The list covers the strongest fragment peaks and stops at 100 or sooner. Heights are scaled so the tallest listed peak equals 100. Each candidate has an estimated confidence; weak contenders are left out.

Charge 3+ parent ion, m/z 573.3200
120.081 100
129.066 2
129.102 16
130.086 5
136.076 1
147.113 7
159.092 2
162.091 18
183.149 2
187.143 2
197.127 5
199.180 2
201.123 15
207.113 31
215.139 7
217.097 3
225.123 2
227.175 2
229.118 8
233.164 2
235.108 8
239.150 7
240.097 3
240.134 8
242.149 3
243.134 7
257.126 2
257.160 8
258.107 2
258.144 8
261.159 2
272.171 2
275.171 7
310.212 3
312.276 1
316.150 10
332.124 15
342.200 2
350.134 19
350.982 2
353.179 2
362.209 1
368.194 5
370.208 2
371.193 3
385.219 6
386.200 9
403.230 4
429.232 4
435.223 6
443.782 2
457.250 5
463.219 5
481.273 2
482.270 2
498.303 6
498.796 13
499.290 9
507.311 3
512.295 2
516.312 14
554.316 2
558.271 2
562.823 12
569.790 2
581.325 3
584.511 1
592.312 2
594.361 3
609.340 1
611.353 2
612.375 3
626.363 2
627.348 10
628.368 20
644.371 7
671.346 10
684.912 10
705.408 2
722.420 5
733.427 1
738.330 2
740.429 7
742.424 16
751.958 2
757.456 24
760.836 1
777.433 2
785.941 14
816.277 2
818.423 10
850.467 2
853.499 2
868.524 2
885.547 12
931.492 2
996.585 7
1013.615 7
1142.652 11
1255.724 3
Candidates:
#1 FSDIIEQKLQLQQK - near certain, 99%
Modified residues: none; Monoisotopic mass: 1716.9410 Da; Cleavages seen: 13 of 13; Source protein: Protein FAM200C (FAM200C, Q8IZ13); Location: 579-592; Species: Homo sapiens; Order not fixed by the main ion series: none
What each peak is: imm(F) 120.081, a2+ 207.113, y6+ 757.456, y10++ 628.368, b3+ 350.134, y1-H2O+ 129.102, y12++ 742.424, internal DI-CO 201.123, b3-H2O+ 332.124, y13++ 785.941, y4+ 516.312, y8-NH3++ 498.796, y9-H2O++ 562.823, y7+ 885.547, y9+ 1142.652, y11++ 684.912, y5-NH3+ 627.348, internal SDI 316.150, y4-NH3+ 499.290, y3-NH3+ 386.200, b2+ 235.108, y2-NH3+ 258.144, internal DI 229.118, y2-H2O+ 257.160, y5+ 644.371, internal IE-CO 215.139, y2+ 275.171, y8-NH3+ 996.585, y6-NH3+ 740.429, internal IE 243.134, y8+ 1013.615, y1+ 147.113, y3-H2O+ 385.219, a4+ 435.223, y4-H2O+ 498.303, b4+ 463.219, y1-NH3+ 130.086, internal SDII 429.232, y3+ 403.230, internal LQ 242.149, internal IEQ 371.193, b2-H2O+ 217.097, internal EQ-H2O 240.097, y8++ 507.311, y10+ 1255.724, internal II-CO 199.180, internal QLQ 370.208, internal IEQ-H2O 353.179, internal EQ 258.107, internal II 227.175, internal DII 342.200, internal QQ 257.126, internal IE-H2O 225.123, y7-NH3+ 868.524, y12-H2O++ 733.427

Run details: Organism(s): Homo sapiens. The digest was prepared with trypsin. Fragmentation | HCD.